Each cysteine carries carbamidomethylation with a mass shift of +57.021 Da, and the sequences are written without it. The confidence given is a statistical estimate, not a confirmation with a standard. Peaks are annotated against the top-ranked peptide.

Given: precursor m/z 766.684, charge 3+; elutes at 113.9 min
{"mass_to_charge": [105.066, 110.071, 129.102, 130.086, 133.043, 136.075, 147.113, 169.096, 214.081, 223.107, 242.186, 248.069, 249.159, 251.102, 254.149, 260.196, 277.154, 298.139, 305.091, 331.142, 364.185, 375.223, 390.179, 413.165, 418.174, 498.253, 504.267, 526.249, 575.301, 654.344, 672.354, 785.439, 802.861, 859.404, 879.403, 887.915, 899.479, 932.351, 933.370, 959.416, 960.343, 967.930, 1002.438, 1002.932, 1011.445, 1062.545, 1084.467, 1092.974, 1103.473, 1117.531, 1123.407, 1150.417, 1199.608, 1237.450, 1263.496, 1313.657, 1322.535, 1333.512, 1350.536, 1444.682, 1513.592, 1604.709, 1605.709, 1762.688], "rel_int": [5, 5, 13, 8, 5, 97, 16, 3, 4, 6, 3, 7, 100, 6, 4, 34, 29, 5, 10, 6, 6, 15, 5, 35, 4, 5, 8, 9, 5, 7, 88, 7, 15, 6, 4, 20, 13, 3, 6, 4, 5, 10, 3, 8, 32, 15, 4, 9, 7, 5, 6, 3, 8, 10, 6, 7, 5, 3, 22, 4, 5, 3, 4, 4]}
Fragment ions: {"110.071": "H immonium", "129.102": "y1-H2O", "130.086": "y1-NH3", "133.043": "C(cam) immonium", "136.075": "Y immonium", "147.113": "y1", "169.096": "internal PA", "223.107": "internal YS-CO", "242.186": "y2-H2O", "248.069": "internal SC", "249.159": "a2", "251.102": "internal YS", "260.196": "y2", "277.154": "b2", "298.139": "internal PAE", "305.091": "internal SCG", "331.142": "internal CGL", "364.185": "b3", "375.223": "y3", "413.165": "internal PAED", "418.174": "internal SCGL", "504.267": "y4", "526.249": "internal PAEDL", "575.301": "y5", "654.344": "y6-H2O", "672.354": "y6", "785.439": "y7", "802.861": "y13++", "859.404": "y14++", "879.403": "y15-NH3++", "887.915": "y15++", "899.479": "y8", "959.416": "y16-NH3++", "967.930": "y16++", "1002.438": "y17-H2O++", "1002.932": "y17-NH3++", "1011.445": "y17++", "1062.545": "y9", "1084.467": "y18-NH3++", "1092.974": "y18++", "1199.608": "y10", "1444.682": "y12", "1513.592": "b12", "1604.709": "y13", "1605.709": "y13 M+1"}
Candidate: IYSCGLCMNHYNIPAEDLK
Assignment confidence: secure
Mods: only the fixed ones | Cleavages seen: 17 of 18 | Observed mass: 2297.030 Da | Order not fixed by the main ion series: M8-N9

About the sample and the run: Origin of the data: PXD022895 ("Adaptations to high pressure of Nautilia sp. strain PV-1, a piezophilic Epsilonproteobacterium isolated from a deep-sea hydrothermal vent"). The specimen is from Nautilia sp. PV-1. Sample details: strain: PV-1; material: cells; genome: NZ_CP026530. Protein digestion was performed with trypsin. MS instrument: Q Exactive HF.